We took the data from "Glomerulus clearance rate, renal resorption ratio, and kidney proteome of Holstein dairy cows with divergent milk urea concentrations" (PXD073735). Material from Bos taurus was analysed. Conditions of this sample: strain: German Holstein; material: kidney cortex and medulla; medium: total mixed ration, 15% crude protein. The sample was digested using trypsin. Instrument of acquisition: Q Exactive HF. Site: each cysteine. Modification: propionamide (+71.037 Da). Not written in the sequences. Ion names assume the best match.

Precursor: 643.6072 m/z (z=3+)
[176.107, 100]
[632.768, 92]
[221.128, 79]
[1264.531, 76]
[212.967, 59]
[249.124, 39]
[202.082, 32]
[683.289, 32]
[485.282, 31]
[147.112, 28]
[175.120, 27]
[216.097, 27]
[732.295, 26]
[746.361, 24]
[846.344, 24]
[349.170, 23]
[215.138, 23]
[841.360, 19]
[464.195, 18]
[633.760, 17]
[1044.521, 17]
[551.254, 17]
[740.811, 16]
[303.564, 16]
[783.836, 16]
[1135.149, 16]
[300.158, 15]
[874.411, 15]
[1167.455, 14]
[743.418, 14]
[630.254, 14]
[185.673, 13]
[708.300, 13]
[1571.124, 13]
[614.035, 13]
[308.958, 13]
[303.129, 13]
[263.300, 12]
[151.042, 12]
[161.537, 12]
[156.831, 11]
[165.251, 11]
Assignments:
y1+ 147.112
int NS 202.082
int TN 216.097
a2+ 221.128
b2+ 249.124
int TNS 303.129
y3+ 349.170
y4+ 464.195
y11++ 632.768
y12++ 683.289
y6+ 732.295
y14++ 783.836
y7+ 846.344
y10+ 1167.455
y11+ 1264.531
Candidates: {"FTNSNTPSSFNHMDSDK": "firm"}
Chemical formula: C80H117N23O31S; Calculated monoisotopic mass: 1927.8007 Da; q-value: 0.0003; Protein: TOR1AIP2 protein (TOR1AIP2, A5PKH0); Residues whose order the peaks leave open: F1-T2, S4-N5, S8-F10, H12-M13, S15-D16